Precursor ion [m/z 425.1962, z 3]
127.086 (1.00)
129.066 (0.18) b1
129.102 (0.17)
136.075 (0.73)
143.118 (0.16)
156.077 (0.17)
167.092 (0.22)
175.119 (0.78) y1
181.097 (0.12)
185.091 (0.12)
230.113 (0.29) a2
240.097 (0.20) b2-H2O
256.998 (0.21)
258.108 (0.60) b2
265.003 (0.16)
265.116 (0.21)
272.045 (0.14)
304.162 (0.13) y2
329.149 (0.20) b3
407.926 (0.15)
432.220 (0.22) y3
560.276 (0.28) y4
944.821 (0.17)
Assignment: [Carbamidomethyl]-AEAEQQQQER
Probability: 70%
Lower-ranked matches: AE[Carbamidomethyl]AEQQQQER, probability 15%
The fragments leave the site open.
Neutral mass: 1272.567 Da

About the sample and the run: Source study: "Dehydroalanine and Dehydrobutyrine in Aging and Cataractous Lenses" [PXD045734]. Taxon: Homo sapiens. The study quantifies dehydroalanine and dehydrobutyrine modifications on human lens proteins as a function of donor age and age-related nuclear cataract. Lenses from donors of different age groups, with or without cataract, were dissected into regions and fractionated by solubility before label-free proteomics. Recorded for this sample: material: lens fiber cells; extract: urea-insoluble fraction; lens region: outer nucleus. Digested with trypsin. Instrument used: Q Exactive. Fragmentation used: HCD.